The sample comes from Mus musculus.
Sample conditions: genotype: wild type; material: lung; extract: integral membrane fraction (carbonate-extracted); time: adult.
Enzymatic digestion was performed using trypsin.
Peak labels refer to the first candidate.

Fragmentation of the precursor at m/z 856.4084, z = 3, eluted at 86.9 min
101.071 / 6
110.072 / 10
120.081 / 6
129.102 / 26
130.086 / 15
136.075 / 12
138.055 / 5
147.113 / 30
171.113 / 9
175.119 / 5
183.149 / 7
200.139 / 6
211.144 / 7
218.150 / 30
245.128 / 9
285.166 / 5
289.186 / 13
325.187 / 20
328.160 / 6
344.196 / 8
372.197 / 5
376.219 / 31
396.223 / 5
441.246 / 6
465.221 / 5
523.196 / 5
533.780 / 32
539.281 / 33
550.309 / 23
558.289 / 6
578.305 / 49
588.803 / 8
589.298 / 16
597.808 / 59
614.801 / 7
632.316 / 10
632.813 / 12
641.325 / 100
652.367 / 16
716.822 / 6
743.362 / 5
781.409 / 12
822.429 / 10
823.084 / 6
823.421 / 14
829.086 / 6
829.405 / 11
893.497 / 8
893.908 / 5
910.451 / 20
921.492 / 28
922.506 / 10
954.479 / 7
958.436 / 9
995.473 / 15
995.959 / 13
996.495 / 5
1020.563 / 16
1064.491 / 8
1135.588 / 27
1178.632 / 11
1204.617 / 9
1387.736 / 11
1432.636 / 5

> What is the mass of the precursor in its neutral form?
Evaluating 3 × (m/z − 1.00728) gives 2566.203 Da.

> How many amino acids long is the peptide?
Its length is 23 residues.

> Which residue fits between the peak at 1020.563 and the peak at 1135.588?
That is a gap of 115.025, so it matches aspartate (D) (residue mass 115.027).

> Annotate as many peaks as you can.
101.071: imm(Q), 110.072: imm(H), 120.081: imm(F), 129.102: y1-H2O, 130.086: y1-NH3, 136.075: imm(Y), 147.113: y1, 171.113: b2, 200.139: y2-H2O, 218.150: y2, 245.128: int. PF, 285.166: int. QR, 289.186: y3, 328.160: int. GAQA, 344.196: int. PFV, 372.197: int. SQR, 376.219: y4, 441.246: b5, 523.196: int. C[+47.9847]SQR, 533.780: y9^2, 539.281: y5, 550.309: a6, 558.289: int. PFVVD, 578.305: b6, 588.803: y10-H2O^2, 589.298: y10-NH3^2, 597.808: y10^2, 632.316: y11-H2O^2, 632.813: y11-NH3^2, 641.325: y11^2, 652.367: y6, 716.822: y12^2, 781.409: y7, 822.429: b8, 893.497: a9, 893.908: b16^2, 910.451: y8, 921.492: b9, 958.436: b17^2, 995.473: y17^2, 1020.563: b10, 1135.588: b11, 1432.636: y12

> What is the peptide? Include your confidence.
LGAQAHPFVVDC[+47.9847]SQREEIYSAAK, probability 85%

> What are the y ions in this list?
y1, y2, y3, y4, y5, y6, y7, y8, y9, y10, y11, y12 and y17.

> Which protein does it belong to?
Estradiol 17-beta-dehydrogenase 11 (Hsd17b11, Q9EQ06), residues 83 to 105.

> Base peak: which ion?
m/z 641.325 corresponds to y11^2, i.e. the last 11 residues (SQREEIYSAAK), charge 2+.

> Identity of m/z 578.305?
The peak at m/z 578.305 belongs to b6, i.e. the first 6 residues (LGAQAH), charge 1+.